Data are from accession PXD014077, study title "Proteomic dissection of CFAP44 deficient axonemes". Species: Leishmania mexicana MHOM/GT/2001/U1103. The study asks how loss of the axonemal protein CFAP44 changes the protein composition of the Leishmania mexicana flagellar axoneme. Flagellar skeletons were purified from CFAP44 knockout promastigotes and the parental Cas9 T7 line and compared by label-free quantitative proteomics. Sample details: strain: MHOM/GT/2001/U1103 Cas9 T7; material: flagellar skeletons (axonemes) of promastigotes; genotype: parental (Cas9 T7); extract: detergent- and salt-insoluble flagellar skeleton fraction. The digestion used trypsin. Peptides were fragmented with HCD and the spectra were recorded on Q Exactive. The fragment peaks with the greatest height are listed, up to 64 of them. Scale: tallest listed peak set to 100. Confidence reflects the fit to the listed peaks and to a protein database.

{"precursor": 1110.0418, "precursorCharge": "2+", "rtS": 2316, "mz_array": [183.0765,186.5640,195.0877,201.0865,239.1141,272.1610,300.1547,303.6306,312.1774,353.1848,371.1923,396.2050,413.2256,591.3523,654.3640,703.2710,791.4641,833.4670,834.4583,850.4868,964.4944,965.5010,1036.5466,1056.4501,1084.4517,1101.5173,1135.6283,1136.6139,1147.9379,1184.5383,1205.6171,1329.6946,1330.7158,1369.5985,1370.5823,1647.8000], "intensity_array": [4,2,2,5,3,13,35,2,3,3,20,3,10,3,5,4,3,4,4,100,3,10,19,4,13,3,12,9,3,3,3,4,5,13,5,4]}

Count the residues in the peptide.
21 residues in total.

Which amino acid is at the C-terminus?
Arginine (R).

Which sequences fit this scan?
(+42.01)-SAVASDESTGHVADPVQLTHR
Reliability: 0.99

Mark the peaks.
{"850.49": "y7", "300.15": "b3", "371.19": "b4", "1036.55": "y9", "272.16": "a3", "1084.45": "b11", "1369.60": "b14", "1135.63": "y10", "413.23": "y3", "965.50": "y8", "654.36": "y5", "201.09": "b2", "183.08": "b2-H2O", "833.47": "y7-NH3", "1056.45": "a11", "1329.69": "y12", "1101.52": "precursor-NH3²⁺", "353.18": "b4-H2O", "239.11": "internal-TH", "396.21": "y3-NH3", "312.18": "y2", "195.09": "internal-GH"}

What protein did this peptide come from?
EF-hand domain-containing protein (LMXM_36_1450, E9ASR5), residues 2 to 22.

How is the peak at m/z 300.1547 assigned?
mz=300.1547; ion=b3; description=the first 3 residues (SAV), charge 1+

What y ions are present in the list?
y2, y3, y5, y7, y8, y9, y10 and y12.